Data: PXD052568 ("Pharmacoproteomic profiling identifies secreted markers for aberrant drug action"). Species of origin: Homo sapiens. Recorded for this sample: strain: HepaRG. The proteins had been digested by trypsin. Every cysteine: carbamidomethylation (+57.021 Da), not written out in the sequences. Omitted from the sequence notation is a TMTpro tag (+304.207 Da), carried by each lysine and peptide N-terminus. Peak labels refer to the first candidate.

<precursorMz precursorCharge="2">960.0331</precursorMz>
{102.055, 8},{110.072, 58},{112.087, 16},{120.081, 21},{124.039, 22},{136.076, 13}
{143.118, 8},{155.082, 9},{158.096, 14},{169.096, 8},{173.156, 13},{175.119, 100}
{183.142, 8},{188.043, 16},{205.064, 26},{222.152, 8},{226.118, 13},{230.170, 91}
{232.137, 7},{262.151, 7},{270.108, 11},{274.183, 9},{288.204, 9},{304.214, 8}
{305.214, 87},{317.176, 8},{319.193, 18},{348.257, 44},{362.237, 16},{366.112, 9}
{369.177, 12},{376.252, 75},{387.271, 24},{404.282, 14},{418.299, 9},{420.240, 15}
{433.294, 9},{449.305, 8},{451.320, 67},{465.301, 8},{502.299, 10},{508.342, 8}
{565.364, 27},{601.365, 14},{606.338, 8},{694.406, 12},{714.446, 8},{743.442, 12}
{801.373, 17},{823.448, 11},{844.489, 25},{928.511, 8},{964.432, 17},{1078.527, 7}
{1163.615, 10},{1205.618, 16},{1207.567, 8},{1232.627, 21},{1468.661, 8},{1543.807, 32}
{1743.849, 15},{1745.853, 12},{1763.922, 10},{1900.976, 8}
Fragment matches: 175.119: y1, 305.214: whole tag, 376.252: b1, 348.257: a1, 1543.807: y15, 112.087: imm. R-NH3, 1205.618: y11, 601.365: b4, 136.076: imm. Y, 226.118: PGA internal, 502.299: y4, 714.446: b5
What it could be:
- APGAIGPYSQ(+0.98)AVLVDR - 40%
Observed mass: 1918.052 Da